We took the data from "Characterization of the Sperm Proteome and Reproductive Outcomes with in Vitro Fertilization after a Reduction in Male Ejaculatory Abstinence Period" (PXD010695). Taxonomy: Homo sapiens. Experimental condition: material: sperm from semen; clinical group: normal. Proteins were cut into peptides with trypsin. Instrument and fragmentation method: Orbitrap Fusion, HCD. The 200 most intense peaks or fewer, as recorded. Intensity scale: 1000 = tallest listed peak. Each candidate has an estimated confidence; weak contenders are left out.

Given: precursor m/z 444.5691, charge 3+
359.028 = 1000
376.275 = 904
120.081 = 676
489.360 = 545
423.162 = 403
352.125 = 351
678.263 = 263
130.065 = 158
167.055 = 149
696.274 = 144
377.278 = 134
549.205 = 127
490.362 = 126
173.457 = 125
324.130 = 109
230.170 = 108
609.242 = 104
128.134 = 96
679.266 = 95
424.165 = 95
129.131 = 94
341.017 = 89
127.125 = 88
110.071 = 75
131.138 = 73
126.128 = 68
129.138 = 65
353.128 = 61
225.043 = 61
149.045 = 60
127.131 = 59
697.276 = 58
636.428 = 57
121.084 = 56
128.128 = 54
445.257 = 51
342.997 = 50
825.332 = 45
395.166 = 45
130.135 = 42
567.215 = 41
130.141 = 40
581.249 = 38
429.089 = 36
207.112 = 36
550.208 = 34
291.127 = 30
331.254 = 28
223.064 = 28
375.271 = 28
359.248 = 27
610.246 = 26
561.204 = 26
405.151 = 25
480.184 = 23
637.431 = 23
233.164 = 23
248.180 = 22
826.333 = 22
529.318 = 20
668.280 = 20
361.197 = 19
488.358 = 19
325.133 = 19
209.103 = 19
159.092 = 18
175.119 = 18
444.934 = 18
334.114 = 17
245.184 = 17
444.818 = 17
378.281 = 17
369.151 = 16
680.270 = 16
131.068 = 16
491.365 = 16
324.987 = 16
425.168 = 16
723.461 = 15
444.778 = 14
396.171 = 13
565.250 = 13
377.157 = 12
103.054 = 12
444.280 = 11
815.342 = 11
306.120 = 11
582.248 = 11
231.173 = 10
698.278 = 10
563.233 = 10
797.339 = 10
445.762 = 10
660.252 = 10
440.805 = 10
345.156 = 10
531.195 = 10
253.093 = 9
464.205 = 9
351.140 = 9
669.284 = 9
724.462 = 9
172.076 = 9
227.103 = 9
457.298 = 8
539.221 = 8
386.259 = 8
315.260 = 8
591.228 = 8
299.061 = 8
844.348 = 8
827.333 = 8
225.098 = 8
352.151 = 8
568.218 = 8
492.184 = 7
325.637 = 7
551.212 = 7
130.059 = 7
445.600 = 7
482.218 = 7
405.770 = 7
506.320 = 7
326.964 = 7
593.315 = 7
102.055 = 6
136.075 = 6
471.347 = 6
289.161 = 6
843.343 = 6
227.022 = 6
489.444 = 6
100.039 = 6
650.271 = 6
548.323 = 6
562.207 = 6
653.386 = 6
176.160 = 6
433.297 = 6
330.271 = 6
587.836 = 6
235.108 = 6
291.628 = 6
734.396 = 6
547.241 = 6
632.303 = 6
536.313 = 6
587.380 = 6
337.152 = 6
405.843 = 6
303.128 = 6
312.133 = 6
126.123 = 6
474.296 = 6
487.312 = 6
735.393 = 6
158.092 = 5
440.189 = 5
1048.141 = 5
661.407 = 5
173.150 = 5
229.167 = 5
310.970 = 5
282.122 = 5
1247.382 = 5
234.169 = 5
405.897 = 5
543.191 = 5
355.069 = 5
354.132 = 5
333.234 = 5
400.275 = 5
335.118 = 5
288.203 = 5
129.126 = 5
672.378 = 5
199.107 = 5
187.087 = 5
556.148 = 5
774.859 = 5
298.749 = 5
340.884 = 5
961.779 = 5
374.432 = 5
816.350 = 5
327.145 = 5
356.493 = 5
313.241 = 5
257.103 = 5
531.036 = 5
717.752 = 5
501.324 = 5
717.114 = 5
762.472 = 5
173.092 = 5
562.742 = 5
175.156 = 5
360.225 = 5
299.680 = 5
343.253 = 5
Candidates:
#1 [Acetyl]-GDHAWSFLK[TMT6plex] 99%
PTMs: acetylation on the N-terminus and a TMT 6/10/11-plex tag on K9 | Formula: C60[13C]4H91N14[15N]O16 | Calculated monoisotopic mass: 1330.6873 Da | Mass error: -1.4 ppm | Explained intensity: 66% | Protein's organism: Homo sapiens | Measured neutral mass: 1330.685 Da | Stretches of unproven order: D2-H3
Peak identities: 100.039 b1, 110.071 H immonium, 120.081 F immonium, 121.084 F immonium isotope, 126.123 reporter ion, 126.128 reporter ion, 127.125 reporter ion, 127.131 reporter ion, 128.128 reporter ion, 128.134 reporter ion, 129.126 reporter ion, 129.131 reporter ion, 129.138 reporter ion, 130.135 reporter ion, 130.141 reporter ion, 131.138 reporter ion, 159.092 W immonium, 207.112 internal SF-CO, 209.103 internal HA, 225.098 internal DH-CO, 230.170 tag ion, 231.173 tag ion isotope, 235.108 internal SF, 245.184 y2²⁺, 253.093 internal DH, 324.130 a3, 325.133 a3 isotope, 327.145 internal AWS-H2O, 334.114 b3-H2O, 335.118 b3-H2O isotope, 345.156 internal AWS, 352.125 b3, 353.128 b3 isotope, 354.132 b3 2nd isotope, 359.248 y1-NH3, 376.275 y1, 377.278 y1 isotope, 378.281 y1 2nd isotope, 395.166 a4, 396.171 a4 isotope, 405.151 b4-H2O, 423.162 b4, 424.165 b4 isotope, 425.168 b4 2nd isotope, 471.347 y2-H2O, 482.218 internal HAWS, 489.360 y2, 490.362 y2 isotope, 491.365 y2 2nd isotope, 581.249 a5, 582.248 a5 isotope, 591.228 b5-H2O, 609.242 b5, 610.246 b5 isotope, 636.428 y3, 637.431 y3 isotope, 668.280 a6, 669.284 a6 isotope, 678.263 b6-H2O, 679.266 b6-H2O isotope, 680.270 b6-H2O 2nd isotope, 696.274 b6, 697.276 b6 isotope, 698.278 b6 2nd isotope, 723.461 y4, 724.462 y4 isotope, 815.342 a7, 816.350 a7 isotope, 825.332 b7-H2O, 826.333 b7-H2O isotope, 827.333 b7-H2O 2nd isotope, 843.343 b7